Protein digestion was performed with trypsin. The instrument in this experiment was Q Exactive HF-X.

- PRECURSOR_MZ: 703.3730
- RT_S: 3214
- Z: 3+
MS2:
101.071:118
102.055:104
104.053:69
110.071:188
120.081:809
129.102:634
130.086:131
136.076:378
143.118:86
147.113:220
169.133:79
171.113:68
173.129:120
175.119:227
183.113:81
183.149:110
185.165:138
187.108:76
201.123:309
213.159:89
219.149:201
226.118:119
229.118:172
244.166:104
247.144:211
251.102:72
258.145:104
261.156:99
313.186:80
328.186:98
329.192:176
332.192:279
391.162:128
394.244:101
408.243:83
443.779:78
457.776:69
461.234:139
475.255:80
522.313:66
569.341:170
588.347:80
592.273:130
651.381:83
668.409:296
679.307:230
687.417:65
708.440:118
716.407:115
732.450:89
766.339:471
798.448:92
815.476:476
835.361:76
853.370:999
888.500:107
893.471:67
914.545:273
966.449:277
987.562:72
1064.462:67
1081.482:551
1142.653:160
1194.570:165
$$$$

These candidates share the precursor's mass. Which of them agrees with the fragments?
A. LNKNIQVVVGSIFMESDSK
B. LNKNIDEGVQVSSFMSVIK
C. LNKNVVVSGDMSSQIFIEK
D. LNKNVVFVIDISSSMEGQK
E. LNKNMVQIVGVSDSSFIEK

Chosen: D (LNKNVVFVIDISSSMEGQK). b and y ion matches: 1 for A, 1 for B, 3 for C, 17 for D and 1 for E.

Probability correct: 0.99
Identified fragments:
y(1)	147.11
y(3)	332.19
y(4)	461.23
y(5)	592.27
y(6)	679.31
y(7)	766.34
y(8)	853.37
y(9)	966.45
y(10)	1081.48
y(11)	1194.57
b(5)	569.34
b(6)	668.41
b(7)	815.48
b(7)^2	408.24
b(8)	914.55
b(8)^2	457.78
b(10)	1142.65
y(1)-H2O	129.10
y(1)-NH3	130.09
y(2)-NH3	258.15
y(8)-H2O	835.36
y(10)-NH3	1064.46
b(6)-NH3	651.38
b(7)-NH3	798.45
internal IS-CO	173.13
internal IS-H2O	183.11
internal VI-CO	185.17
internal IS	201.12
internal VI	213.16
internal VF-CO	219.15
internal ID	229.12
internal VF	247.14
internal NVV	313.19
internal VID	328.19
internal FVID	475.26
imm Q	101.07
imm E	102.06
imm M	104.05
imm F	120.08